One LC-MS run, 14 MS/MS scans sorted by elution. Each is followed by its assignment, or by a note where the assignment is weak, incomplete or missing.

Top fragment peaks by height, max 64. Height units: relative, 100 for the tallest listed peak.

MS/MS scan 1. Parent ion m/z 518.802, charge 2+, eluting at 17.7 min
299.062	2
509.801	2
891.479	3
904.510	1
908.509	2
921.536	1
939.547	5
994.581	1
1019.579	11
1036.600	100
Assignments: no ion series assigned
Peptide: no peptide assigned

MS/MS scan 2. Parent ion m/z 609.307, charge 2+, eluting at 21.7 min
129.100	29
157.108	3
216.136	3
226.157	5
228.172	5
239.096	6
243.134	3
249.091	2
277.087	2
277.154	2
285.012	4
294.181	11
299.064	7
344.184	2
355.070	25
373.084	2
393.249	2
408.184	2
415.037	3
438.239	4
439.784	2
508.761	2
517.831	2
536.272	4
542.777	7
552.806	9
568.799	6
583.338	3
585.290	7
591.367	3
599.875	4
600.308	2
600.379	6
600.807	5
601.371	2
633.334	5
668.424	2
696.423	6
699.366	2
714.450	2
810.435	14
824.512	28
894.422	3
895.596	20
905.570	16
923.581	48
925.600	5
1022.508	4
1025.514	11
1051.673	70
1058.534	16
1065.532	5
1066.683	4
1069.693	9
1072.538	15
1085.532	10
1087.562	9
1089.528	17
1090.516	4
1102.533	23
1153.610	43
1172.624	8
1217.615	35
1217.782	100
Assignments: 408.184: y3 | 536.272: y4 | 633.334: y5 | 1089.528: y9 | 226.157: b2 | 585.290: b5 | 810.435: b7 | 243.134: y2-H2O | 344.184: y3-CH4SO | 600.308: precursor-H2O++ | 600.807: precursor-NH3++ | 1217.615: precursor
Peptide: KPEETPKM[Oxidation]EL
Assignment confidence: 90%
Lower-ranked matches: none
Chemical formula: C52H88N12O19S
Share of listed intensity explained: 14%
Protein match: Telomere-associated protein RIF1 (RIF1, Q5UIP0)
Protein's organism: Homo sapiens

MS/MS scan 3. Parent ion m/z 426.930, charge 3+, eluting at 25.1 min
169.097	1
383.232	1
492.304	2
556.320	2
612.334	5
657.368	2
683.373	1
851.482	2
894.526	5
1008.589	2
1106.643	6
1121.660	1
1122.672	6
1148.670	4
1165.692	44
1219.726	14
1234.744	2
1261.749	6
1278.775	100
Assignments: 556.320: y5 | 657.368: y6 | 1122.672: y10 | 894.526: b8 | 1008.589: y9-NH3 | 492.304: b4-NH3 | 1278.775: precursor
Peptide: RPRVLTGNPRL
Assignment confidence: 90%
Lower-ranked matches: none
Chemical formula: C55H99N21O14
Share of listed intensity explained: 57%
Protein match: Pigment epithelium-derived factor (SERPINF1, P36955)
Protein's organism: Homo sapiens

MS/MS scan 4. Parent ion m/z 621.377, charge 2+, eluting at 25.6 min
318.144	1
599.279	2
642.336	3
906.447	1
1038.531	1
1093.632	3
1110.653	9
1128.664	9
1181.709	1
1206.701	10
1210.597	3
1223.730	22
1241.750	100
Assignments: 1110.653: b9 | 1093.632: b9-NH3 | 1241.750: precursor
Peptide: QPYLARRPKL
Assignment confidence: 60%
Lower-ranked matches: none

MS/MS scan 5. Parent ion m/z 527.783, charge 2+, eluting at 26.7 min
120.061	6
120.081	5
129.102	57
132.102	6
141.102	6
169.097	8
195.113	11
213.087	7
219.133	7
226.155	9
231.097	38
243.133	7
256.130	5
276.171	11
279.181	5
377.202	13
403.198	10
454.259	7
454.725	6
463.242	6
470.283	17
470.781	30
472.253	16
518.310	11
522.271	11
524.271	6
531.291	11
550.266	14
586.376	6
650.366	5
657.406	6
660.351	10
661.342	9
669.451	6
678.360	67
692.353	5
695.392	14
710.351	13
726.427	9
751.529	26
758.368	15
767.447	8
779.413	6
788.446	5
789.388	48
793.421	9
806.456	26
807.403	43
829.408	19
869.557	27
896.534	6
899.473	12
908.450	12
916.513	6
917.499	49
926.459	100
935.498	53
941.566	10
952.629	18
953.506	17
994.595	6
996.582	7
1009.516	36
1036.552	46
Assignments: 377.202: y3 | 524.271: y4 | 758.368: y6 | 829.408: y7 | 926.459: y8 | 226.155: b2 | 531.291: b5 | 678.360: b6 | 806.456: b7 | 935.498: b8 | 231.097: y2-H2O | 908.450: y8-H2O | 454.725: y8-H2O++ | 279.181: b3-H2O | 660.351: b6-H2O | 788.446: b7-H2O | 650.366: a6 | 141.102: int. PA-CO | 169.097: int. PA | 256.130: int. PAS | 276.171: int. FK | 403.198: int. PASF | 550.266: int. PASFF | 120.081: imm F
Peptide: KPASFFKET
Assignment confidence: 99%
Lower-ranked matches: none
Chemical formula: C50H75N11O14
Share of listed intensity explained: 42%
Protein match: Chitobiosyldiphosphodolichol beta-mannosyltransferase (ALG1, Q9BT22)
Protein's organism: Homo sapiens

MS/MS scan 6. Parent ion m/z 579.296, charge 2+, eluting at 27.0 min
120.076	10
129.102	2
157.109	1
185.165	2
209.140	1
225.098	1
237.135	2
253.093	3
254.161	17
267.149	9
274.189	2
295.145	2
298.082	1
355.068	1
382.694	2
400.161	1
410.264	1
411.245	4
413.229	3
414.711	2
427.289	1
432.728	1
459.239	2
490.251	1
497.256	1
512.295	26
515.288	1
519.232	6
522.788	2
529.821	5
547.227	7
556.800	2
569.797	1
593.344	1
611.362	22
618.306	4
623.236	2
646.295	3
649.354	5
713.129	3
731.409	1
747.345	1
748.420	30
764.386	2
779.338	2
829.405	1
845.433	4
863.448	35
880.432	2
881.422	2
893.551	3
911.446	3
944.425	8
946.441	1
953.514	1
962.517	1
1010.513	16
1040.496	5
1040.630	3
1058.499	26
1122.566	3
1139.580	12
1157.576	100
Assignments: 274.189: y2 | 411.245: y3 | 512.295: y4 | 611.362: y5 | 748.420: y6 | 863.448: y7 | 1010.513: y8 | 295.145: b2 | 547.227: b4 | 646.295: b5 | 747.345: b6 | 1040.496: b8 | 593.344: y5-H2O | 845.433: y7-H2O | 497.256: y8-NH3++ | 267.149: a2 | 519.232: a4 | 618.306: a5 | 1157.576: precursor | 400.161: int. FDH
Peptide: FFDHVTHRV
Assignment confidence: 99%
Lower-ranked matches: none
Chemical formula: C54H76N16O13
Share of listed intensity explained: 65%
Protein match: Alpha-mannosidase 2 (MAN2A1, Q16706)
Protein's organism: Homo sapiens

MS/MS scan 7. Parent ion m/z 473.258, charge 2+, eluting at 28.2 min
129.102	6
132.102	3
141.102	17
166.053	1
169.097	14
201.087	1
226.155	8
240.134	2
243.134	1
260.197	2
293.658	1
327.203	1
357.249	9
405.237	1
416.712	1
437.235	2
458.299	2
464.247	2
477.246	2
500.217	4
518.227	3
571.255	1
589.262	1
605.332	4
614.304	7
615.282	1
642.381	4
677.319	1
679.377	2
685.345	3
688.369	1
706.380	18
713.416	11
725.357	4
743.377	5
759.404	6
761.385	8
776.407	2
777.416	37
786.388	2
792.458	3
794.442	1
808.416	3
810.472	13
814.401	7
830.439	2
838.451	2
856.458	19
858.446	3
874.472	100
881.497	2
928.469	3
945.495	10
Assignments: 132.102: y1 | 260.197: y2 | 357.249: y3 | 458.299: y4 | 605.332: y5 | 706.380: y6 | 777.416: y7 | 874.472: y8 | 169.097: b2 | 240.134: b3 | 589.262: b6 | 642.381: y6-CH4SO | 688.369: y6-H2O | 713.416: y7-CH4SO | 759.404: y7-H2O | 810.472: y8-CH4SO | 856.458: y8-H2O | 571.255: b6-H2O | 141.102: a2 | 464.247: precursor-H2O++ | 226.155: int. PK | 327.203: int. TPK | 518.227: int. PATM[Oxidation]T | 615.282: int. PATM[Oxidation]TP
Peptide: APATM[Oxidation]TPKL
Assignment confidence: 99%
Lower-ranked matches: none
Chemical formula: C41H72N10O13S
Share of listed intensity explained: 75%
Protein match: Protein MCM10 homolog (MCM10, Q7L590)
Protein's organism: Homo sapiens

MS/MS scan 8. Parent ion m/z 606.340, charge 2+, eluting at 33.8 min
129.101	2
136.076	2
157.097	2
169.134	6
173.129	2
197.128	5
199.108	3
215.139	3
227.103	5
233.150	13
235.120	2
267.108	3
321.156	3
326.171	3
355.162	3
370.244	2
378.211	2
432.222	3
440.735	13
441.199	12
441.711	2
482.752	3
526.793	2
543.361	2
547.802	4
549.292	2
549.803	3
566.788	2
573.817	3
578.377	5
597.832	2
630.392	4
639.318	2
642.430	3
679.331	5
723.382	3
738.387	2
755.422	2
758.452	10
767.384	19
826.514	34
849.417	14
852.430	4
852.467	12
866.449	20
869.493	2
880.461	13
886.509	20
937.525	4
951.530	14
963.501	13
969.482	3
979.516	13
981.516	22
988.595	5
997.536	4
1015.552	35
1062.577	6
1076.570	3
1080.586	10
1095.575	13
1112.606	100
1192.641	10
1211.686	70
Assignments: 233.150: y2 | 630.392: y5 | 758.452: y6 | 886.509: y7 | 1015.552: y8 | 1112.606: y9 | 197.128: b2 | 326.171: b3 | 738.387: b6 | 866.449: b7 | 1080.586: b9 | 215.139: y2-H2O | 869.493: y7-NH3 | 997.536: y8-H2O | 1095.575: y9-NH3 | 547.802: y9-H2O++ | 849.417: b7-NH3 | 1062.577: b9-H2O | 169.134: a2 | 597.832: precursor-NH3++ | 199.108: int. PE-CO | 227.103: int. PE | 355.162: int. PEQ | 639.318: int. PEQQR | 767.384: int. PEQQRQ
Peptide: VPEQQRQITL
Assignment confidence: 99%
Lower-ranked matches: none
Chemical formula: C52H90N16O17
Share of listed intensity explained: 50%
Protein match: Nucleoprotein TPR (TPR, P12270)
Protein's organism: Homo sapiens

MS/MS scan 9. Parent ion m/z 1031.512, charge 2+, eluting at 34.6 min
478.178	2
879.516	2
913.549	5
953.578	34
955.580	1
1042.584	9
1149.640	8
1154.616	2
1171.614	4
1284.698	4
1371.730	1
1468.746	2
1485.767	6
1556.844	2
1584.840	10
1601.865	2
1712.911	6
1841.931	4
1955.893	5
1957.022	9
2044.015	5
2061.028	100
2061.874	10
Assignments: 478.178: y4 | 879.516: b8 | 1042.584: b9 | 1171.614: b10 | 1284.698: b11 | 1371.730: b12 | 1485.767: b13 | 1584.840: b14 | 1712.911: b15 | 1841.931: b16 | 1154.616: b10-NH3 | 1468.746: b13-NH3 | 1556.844: a14
Peptide: LPGNNRKVYELSNVQEDS
Assignment confidence: 99%
Lower-ranked matches: none
Chemical formula: C87H140N26O32
Share of listed intensity explained: 23%
Protein match: Intercellular adhesion molecule 1 (ICAM1, P05362)
Protein's organism: Homo sapiens

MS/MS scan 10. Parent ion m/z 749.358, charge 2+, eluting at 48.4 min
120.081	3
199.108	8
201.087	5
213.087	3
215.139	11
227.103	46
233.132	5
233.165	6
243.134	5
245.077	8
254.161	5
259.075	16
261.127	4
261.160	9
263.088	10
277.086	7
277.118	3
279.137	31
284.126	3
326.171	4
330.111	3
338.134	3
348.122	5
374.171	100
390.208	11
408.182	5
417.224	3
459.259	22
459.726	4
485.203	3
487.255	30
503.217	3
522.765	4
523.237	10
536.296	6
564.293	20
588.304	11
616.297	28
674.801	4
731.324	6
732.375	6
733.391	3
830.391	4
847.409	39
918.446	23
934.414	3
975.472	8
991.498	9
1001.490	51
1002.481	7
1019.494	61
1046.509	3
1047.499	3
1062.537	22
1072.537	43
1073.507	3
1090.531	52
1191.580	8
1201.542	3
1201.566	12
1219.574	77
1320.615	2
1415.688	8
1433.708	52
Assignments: 279.137: y2 | 408.182: y3 | 934.414: y9 | 254.161: b2 | 417.224: b3 | 564.293: b4 | 732.375: b6 | 847.409: b7 | 918.446: b8 | 459.726: b8++ | 1019.494: b9 | 1090.531: b10 | 1219.574: b11 | 215.139: y2-CH4SO | 261.127: y2-H2O | 830.391: b7-NH3 | 1001.490: b9-H2O | 1073.507: b10-NH3 | 1201.566: b11-H2O | 674.801: b12-H2O++ | 536.296: a4 | 991.498: a9 | 1062.537: a10 | 1191.580: a11 | 201.087: int. AE | 259.075: int. EM[Oxidation]-H2O | 277.086: int. EM[Oxidation] | 284.126: int. PAD | 330.111: int. AEM[Oxidation]-H2O | 348.122: int. AEM[Oxidation] | 120.081: imm F
Peptide: RPYFPADATAEM[Oxidation]L
Assignment confidence: 99%
Lower-ranked matches: none
Chemical formula: C67H100N16O21S
Share of listed intensity explained: 52%
Protein match: Proteasome activator complex subunit 4 (PSME4, Q14997)
Protein's organism: Homo sapiens

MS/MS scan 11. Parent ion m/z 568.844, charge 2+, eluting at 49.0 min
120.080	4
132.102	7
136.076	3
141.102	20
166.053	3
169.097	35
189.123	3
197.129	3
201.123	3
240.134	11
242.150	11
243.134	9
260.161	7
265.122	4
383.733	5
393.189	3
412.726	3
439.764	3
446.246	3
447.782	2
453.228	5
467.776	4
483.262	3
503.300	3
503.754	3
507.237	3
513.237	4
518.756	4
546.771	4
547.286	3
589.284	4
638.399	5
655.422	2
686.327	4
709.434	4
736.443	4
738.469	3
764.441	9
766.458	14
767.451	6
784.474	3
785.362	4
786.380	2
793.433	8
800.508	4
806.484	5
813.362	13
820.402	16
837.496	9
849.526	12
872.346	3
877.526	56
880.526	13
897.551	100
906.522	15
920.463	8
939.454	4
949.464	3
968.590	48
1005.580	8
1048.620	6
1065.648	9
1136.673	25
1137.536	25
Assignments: 132.102: y1 | 260.161: y2 | 897.551: y8 | 968.590: y9 | 1065.648: y10 | 169.097: b2 | 240.134: b3 | 764.441: b8 | 877.526: b9 | 1005.580: b10 | 503.300: b10++ | 242.150: y2-H2O | 243.134: y2-NH3 | 880.526: y8-NH3 | 1048.620: y10-NH3 | 141.102: a2 | 736.443: a8 | 849.526: a9 | 1136.673: precursor | 201.123: int. SL | 638.399: int. PARSLL
Peptide: APAPARSLLQL
Assignment confidence: 99%
Lower-ranked matches: none
Chemical formula: C51H89N15O14
Share of listed intensity explained: 64%
Protein match: Biogenesis of lysosome-related organelles complex 1 subunit 3 (BLOC1S3, Q6QNY0)
Protein's organism: Homo sapiens

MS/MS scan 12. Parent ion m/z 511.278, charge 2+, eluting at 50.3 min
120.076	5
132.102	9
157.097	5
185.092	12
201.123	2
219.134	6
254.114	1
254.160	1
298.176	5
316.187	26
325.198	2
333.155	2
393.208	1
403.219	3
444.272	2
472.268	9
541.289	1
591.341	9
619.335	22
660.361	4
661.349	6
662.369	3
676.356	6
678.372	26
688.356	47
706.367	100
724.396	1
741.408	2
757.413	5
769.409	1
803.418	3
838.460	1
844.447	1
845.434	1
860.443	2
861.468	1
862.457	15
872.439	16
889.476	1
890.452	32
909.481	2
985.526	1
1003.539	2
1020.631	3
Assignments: 132.102: y1 | 219.134: y2 | 316.187: y3 | 403.219: y4 | 254.160: b2 | 325.198: b3 | 472.268: b4 | 619.335: b5 | 706.367: b6 | 803.418: b7 | 890.452: b8 | 201.123: y2-H2O | 298.176: y3-H2O | 688.356: b6-H2O | 393.208: b7-H2O++ | 872.439: b8-H2O | 444.272: a4 | 591.341: a5 | 678.372: a6 | 862.457: a8 | 157.097: int. SP-CO | 185.092: int. SP
Peptide: RPAFFSPSL
Assignment confidence: 99%
Lower-ranked matches: none
Chemical formula: C49H72N12O12
Share of listed intensity explained: 87%
Protein match: Uncharacterized protein KIAA0930 (KIAA0930, Q6ICG6)
Protein's organism: Homo sapiens

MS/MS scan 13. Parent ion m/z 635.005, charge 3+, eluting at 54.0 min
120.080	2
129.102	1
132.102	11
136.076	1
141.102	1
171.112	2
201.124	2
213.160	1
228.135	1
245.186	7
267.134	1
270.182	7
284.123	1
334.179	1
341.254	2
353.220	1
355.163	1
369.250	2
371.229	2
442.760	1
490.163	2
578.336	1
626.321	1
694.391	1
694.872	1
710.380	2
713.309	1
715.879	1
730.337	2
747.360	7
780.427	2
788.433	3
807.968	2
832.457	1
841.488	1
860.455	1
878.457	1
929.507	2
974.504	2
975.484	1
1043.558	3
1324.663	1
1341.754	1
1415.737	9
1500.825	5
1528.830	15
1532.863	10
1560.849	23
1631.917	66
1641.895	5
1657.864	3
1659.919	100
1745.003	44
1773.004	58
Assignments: 132.102: y1 | 747.360: y7 | 860.455: y8 | 974.504: y9 | 284.123: b3 | 355.163: b4 | 929.507: b9 | 1043.558: b10 | 1341.754: b13 | 1657.864: b16 | 228.135: y2-H2O | 730.337: y7-NH3 | 141.102: a2 | 120.080: imm F
Peptide: APDAKSFVLNLGKDSNNL
Assignment confidence: 90%
Lower-ranked matches: none
Chemical formula: C83H135N23O28
Share of listed intensity explained: 9%
Protein match: Galectin-1 (LGALS1, P09382)
Protein's organism: Homo sapiens

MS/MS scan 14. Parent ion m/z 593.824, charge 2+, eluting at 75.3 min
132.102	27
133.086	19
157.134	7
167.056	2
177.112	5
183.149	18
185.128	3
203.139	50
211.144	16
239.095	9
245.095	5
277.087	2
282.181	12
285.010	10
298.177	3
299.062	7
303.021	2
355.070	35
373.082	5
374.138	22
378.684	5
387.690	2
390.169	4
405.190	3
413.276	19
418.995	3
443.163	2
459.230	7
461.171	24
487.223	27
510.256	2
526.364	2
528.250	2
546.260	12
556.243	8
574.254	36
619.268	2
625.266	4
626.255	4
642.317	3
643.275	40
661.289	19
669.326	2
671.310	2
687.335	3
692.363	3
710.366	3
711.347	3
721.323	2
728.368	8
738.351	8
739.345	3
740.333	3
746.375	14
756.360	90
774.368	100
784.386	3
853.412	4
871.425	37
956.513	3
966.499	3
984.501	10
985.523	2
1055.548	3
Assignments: 132.102: y1 | 203.139: y2 | 413.276: y4 | 526.364: y5 | 461.171: b4 | 574.254: b5 | 661.289: b6 | 774.368: b7 | 871.425: b8 | 984.501: b9 | 1055.548: b10 | 185.128: y2-H2O | 443.163: b4-H2O | 510.256: b5-CH4SO | 556.243: b5-H2O | 643.275: b6-H2O | 756.360: b7-H2O | 853.412: b8-H2O | 966.499: b9-H2O | 546.260: a5 | 746.375: a7 | 956.513: a9 | 183.149: int. LP-CO | 211.144: int. LP | 245.095: int. PM[Oxidation] | 277.087: int. M[Oxidation]E | 282.181: int. PIA | 298.177: int. SLP | 374.138: int. PM[Oxidation]E | 390.169: int. M[Oxidation]EI | 487.223: int. PM[Oxidation]EI | 687.335: int. PM[Oxidation]EISL
Peptide: SPM[Oxidation]EISLPIAL
Assignment confidence: 99%
Lower-ranked matches: none
Chemical formula: C53H91N11O17S
Share of listed intensity explained: 78%
Protein match: Leukotriene A-4 hydrolase (LTA4H, P09960)
Protein's organism: Homo sapiens

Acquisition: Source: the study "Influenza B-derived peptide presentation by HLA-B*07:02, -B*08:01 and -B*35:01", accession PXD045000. The material is from Homo sapiens. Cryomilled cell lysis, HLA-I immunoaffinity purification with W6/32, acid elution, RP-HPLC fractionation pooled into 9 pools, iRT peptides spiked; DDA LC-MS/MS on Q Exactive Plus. Recorded for this sample: strain: C1R.B*07:02; material: B-lymphoblastoid cells; genotype: transfected with HLA-B*07:02; treatment: uninfected; extract: HLA class I peptides immunopurified with W6/32 antibody; fraction: pool 4. Protease digestion: not performed.